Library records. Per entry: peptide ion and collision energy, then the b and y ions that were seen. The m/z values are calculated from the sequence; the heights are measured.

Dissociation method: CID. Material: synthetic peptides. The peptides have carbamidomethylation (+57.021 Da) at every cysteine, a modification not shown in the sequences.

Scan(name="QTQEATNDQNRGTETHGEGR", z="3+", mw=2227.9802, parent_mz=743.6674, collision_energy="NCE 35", ms2=[
    (230.114,10,"b2"),
    (232.140,80,"y2"),
    (278.135,10,"y5^2"),
    (328.659,110,"y6^2"),
    (358.172,20,"b3"),
    (393.180,20,"y7^2"),
    (418.204,120,"y4"),
    (472.215,20,"y9^2"),
    (487.215,60,"b4"),
    (550.266,60,"y10^2"),
    (555.263,100,"y5"),
    (558.252,60,"b5"),
    (607.287,70,"y11^2"),
    (643.790,30,"b11^2"),
    (656.311,170,"y6"),
    (671.316,669,"y12^2"),
    (672.300,90,"b12^2"),
    (722.824,80,"b13^2"),
    (728.830,280,"y13^2"),
    (785.851,380,"y14^2"),
    (787.346,60,"b14^2"),
    (836.375,999,"y15^2"),
    (837.869,170,"b15^2"),
    (871.894,939,"y16^2"),
    (936.415,450,"y17^2"),
    (943.423,110,"y9"),
    (999.431,90,"b18^2"),
    (1000.444,450,"y18^2"),
    (1016.428,30,"b9"),
    (1050.968,30,"y19^2"),
    (1573.684,10,"b14")
])

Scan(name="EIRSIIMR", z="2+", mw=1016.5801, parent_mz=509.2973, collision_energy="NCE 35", ms2=[
    (175.119,60,"y1"),
    (306.159,30,"y2"),
    (388.234,30,"y6^2"),
    (399.235,20,"b3"),
    (419.243,50,"y3"),
    (444.776,999,"y7^2"),
    (486.267,60,"b4"),
    (532.328,20,"y4"),
    (599.351,20,"b5"),
    (619.360,80,"y5"),
    (712.435,60,"b6"),
    (843.476,110,"b7")
])

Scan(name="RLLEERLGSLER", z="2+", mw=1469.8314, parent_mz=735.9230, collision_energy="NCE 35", ms2=[
    (304.162,20,"y2"),
    (383.277,10,"b3"),
    (415.746,100,"y7^2"),
    (417.246,40,"y3"),
    (484.288,20,"b8^2"),
    (504.278,40,"y4"),
    (527.804,20,"b9^2"),
    (544.788,50,"y9^2"),
    (561.299,130,"y5"),
    (601.330,170,"y10^2"),
    (641.362,40,"b5"),
    (648.867,80,"b11^2"),
    (657.872,999,"y11^2"),
    (674.383,150,"y6"),
    (797.463,30,"b6"),
    (830.484,220,"y7"),
    (910.547,20,"b7"),
    (959.527,10,"y8"),
    (967.568,20,"b8"),
    (1054.600,40,"b9"),
    (1088.569,10,"y9"),
    (1167.684,30,"b10"),
    (1201.654,30,"y10"),
    (1296.727,270,"b11"),
    (1314.738,30,"y11")
])

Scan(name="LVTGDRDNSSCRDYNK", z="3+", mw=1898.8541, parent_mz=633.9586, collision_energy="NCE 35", ms2=[
    (213.160,40,"b2"),
    (424.219,110,"y3"),
    (486.256,20,"b5"),
    (515.225,10,"y8^2"),
    (539.246,10,"y4"),
    (572.246,170,"y9^2"),
    (603.264,10,"b11^2"),
    (707.810,100,"y11^2"),
    (738.828,420,"b13^2"),
    (757.384,110,"b7"),
    (793.834,90,"y13^2"),
    (820.360,50,"b14^2"),
    (844.358,999,"y14^2"),
    (877.382,320,"b15^2"),
    (893.892,90,"y15^2"),
    (1143.485,10,"y9")
])

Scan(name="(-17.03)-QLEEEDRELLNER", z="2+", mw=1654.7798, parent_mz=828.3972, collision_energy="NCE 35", ms2=[
    (304.162,30,"y2"),
    (354.166,30,"b3"),
    (387.211,60,"y6^2"),
    (418.204,949,"y3"),
    (465.262,869,"y7^2"),
    (483.209,30,"b4"),
    (522.775,589,"y8^2"),
    (531.289,799,"y4"),
    (587.297,420,"y9^2"),
    (612.251,60,"b5"),
    (644.373,579,"y5"),
    (651.818,340,"y10^2"),
    (716.339,180,"y11^2"),
    (727.278,90,"b6"),
    (741.341,190,"b12^2"),
    (773.415,310,"y6"),
    (883.379,120,"b7"),
    (1012.422,529,"b8"),
    (1044.543,20,"y8"),
    (1125.506,999,"b9"),
    (1238.590,569,"b10"),
    (1352.633,240,"b11"),
    (1481.675,300,"b12")
])

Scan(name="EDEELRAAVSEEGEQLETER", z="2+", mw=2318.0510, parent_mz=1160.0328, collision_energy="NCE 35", ms2=[
    (405.209,40,"y3"),
    (647.336,20,"y5"),
    (772.347,20,"b6"),
    (775.394,80,"y6"),
    (843.384,30,"b7"),
    (852.413,20,"y15^2"),
    (904.437,10,"y7"),
    (908.955,400,"y16^2"),
    (914.421,20,"b8"),
    (961.458,190,"y8"),
    (973.477,180,"y17^2"),
    (1013.490,40,"b9"),
    (1037.998,999,"y18^2"),
    (1072.977,30,"b19^2"),
    (1090.501,110,"y9"),
    (1095.511,170,"y19^2"),
    (1100.522,20,"b10"),
    (1219.544,20,"y10"),
    (1229.564,90,"b11"),
    (1306.576,130,"y11"),
    (1358.607,100,"b12"),
    (1405.644,70,"y12"),
    (1415.629,10,"b13"),
    (1476.681,40,"y13"),
    (1544.671,60,"b14"),
    (1547.718,150,"y14"),
    (1672.730,20,"b15"),
    (1914.856,50,"b17")
])

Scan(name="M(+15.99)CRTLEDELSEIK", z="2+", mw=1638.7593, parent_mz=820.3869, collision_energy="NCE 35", ms2=[
    (260.197,250,"y2"),
    (389.239,40,"y3"),
    (461.691,40,"b7^2"),
    (464.174,40,"b3"),
    (476.271,180,"y4"),
    (481.737,20,"y8^2"),
    (526.213,140,"b8^2"),
    (565.222,30,"b4"),
    (582.755,200,"b9^2"),
    (589.356,230,"y5"),
    (626.271,130,"b10^2"),
    (666.854,40,"y11^2"),
    (678.306,70,"b5"),
    (690.792,160,"b11^2"),
    (718.398,869,"y6"),
    (746.869,90,"y12^2"),
    (807.349,280,"b6"),
    (833.425,200,"y7"),
    (922.376,879,"b7"),
    (962.468,70,"y8"),
    (1051.418,490,"b8"),
    (1075.552,70,"y9"),
    (1164.502,390,"b9"),
    (1176.599,140,"y10"),
    (1251.534,130,"b10"),
    (1380.577,999,"b11"),
    (1493.661,370,"b12")
])

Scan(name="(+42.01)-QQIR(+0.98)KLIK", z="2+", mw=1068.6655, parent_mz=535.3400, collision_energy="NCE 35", ms2=[
    (260.197,100,"y2"),
    (299.135,310,"b2"),
    (349.203,40,"b5^2"),
    (373.281,150,"y3"),
    (386.276,10,"y6^2"),
    (405.745,40,"b6^2"),
    (412.219,529,"b3"),
    (450.305,350,"y7^2"),
    (462.287,30,"b7^2"),
    (501.376,999,"y4"),
    (569.304,50,"b4"),
    (658.461,210,"y5"),
    (697.399,90,"b5"),
    (771.545,170,"y6"),
    (810.483,250,"b6"),
    (899.604,240,"y7"),
    (923.567,340,"b7")
])

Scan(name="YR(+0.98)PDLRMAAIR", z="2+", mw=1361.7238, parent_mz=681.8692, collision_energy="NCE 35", ms2=[
    (288.203,10,"y2"),
    (321.156,80,"b2"),
    (359.240,20,"y3"),
    (415.755,999,"y7^2"),
    (430.277,20,"y4"),
    (473.269,10,"y8^2"),
    (521.795,619,"y9^2"),
    (533.235,30,"b4"),
    (561.318,60,"y5"),
    (594.813,10,"b10^2"),
    (600.338,20,"y10^2"),
    (646.320,20,"b5"),
    (717.419,20,"y6"),
    (802.421,10,"b6"),
    (830.503,230,"y7"),
    (945.530,30,"y8"),
    (1004.498,20,"b8"),
    (1042.583,130,"y9"),
    (1075.535,20,"b9"),
    (1188.619,80,"b10")
])

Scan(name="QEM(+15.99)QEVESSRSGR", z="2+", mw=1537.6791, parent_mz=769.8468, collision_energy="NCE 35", ms2=[
    (319.172,10,"y3"),
    (641.296,50,"y11^2"),
    (649.338,60,"y6"),
    (662.245,10,"b5"),
    (705.818,10,"y12^2"),
    (761.313,999,"b6"),
    (877.449,40,"y8"),
    (890.356,10,"b7")
])

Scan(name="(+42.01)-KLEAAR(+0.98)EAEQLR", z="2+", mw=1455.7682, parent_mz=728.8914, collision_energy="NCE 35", ms2=[
    (284.197,70,"b2"),
    (288.203,190,"y2"),
    (356.703,30,"b6^2"),
    (373.196,10,"y6^2"),
    (413.239,130,"b3"),
    (416.262,250,"y3"),
    (421.224,20,"b7^2"),
    (451.738,20,"y7^2"),
    (456.743,30,"b8^2"),
    (484.277,130,"b4"),
    (487.257,30,"y8^2"),
    (521.264,20,"b9^2"),
    (522.775,30,"y9^2"),
    (545.304,330,"y4"),
    (555.314,170,"b5"),
    (585.293,10,"b10^2"),
    (587.297,30,"y10^2"),
    (616.341,370,"y5"),
    (641.836,80,"b11^2"),
    (643.839,130,"y11^2"),
    (712.399,240,"b6"),
    (745.384,999,"y6"),
    (841.441,90,"b7"),
    (902.469,240,"y7"),
    (912.479,70,"b8"),
    (973.506,250,"y8"),
    (1041.521,100,"b9"),
    (1044.543,290,"y9"),
    (1169.580,80,"b10"),
    (1173.586,160,"y10"),
    (1282.664,130,"b11"),
    (1286.670,60,"y11")
])

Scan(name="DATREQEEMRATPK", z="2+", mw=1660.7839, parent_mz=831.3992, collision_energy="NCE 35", ms2=[
    (244.166,250,"y2"),
    (345.213,380,"y3"),
    (416.250,500,"y4"),
    (444.220,70,"b4"),
    (481.242,90,"y8^2"),
    (545.271,160,"y9^2"),
    (572.352,20,"y5"),
    (573.263,90,"b5"),
    (623.778,20,"b10^2"),
    (659.296,100,"b11^2"),
    (701.321,120,"b6"),
    (703.392,90,"y6"),
    (709.820,90,"b12^2"),
    (738.367,20,"y12^2"),
    (773.886,999,"y13^2"),
    (959.406,80,"b8"),
    (961.477,30,"y8"),
    (1089.536,290,"y9"),
    (1090.447,110,"b9"),
    (1218.578,50,"y10"),
    (1246.548,160,"b10"),
    (1317.585,160,"b11"),
    (1374.679,90,"y11"),
    (1418.633,929,"b12")
])

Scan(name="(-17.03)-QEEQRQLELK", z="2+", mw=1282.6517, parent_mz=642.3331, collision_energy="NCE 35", ms2=[
    (241.082,30,"b2"),
    (260.197,250,"y2"),
    (370.124,30,"b3"),
    (389.239,30,"y3"),
    (391.675,20,"b6^2"),
    (448.217,30,"b7^2"),
    (457.775,240,"y7^2"),
    (498.183,20,"b4"),
    (502.324,40,"y4"),
    (512.738,10,"b8^2"),
    (522.296,70,"y8^2"),
    (630.382,30,"y5"),
    (654.284,40,"b5"),
    (782.343,110,"b6"),
    (786.483,50,"y6"),
    (895.427,190,"b7"),
    (1024.469,999,"b8"),
    (1137.553,380,"b9")
])

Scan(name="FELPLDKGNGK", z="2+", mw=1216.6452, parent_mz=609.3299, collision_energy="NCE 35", ms2=[
    (204.134,10,"y2"),
    (277.118,480,"b2"),
    (318.177,20,"y3"),
    (375.199,40,"y4"),
    (390.202,120,"b3"),
    (414.732,270,"y8^2"),
    (450.745,20,"b8^2"),
    (471.274,769,"y9^2"),
    (487.255,20,"b4"),
    (503.294,210,"y5"),
    (535.796,20,"y10^2"),
    (536.277,40,"b10^2"),
    (600.339,629,"b5"),
    (618.321,50,"y6"),
    (715.366,80,"b6"),
    (731.405,50,"y7"),
    (828.457,999,"y8"),
    (843.461,20,"b7"),
    (900.483,20,"b8"),
    (941.541,170,"y9"),
    (1014.525,30,"b9"),
    (1070.584,20,"y10"),
    (1071.547,40,"b10")
])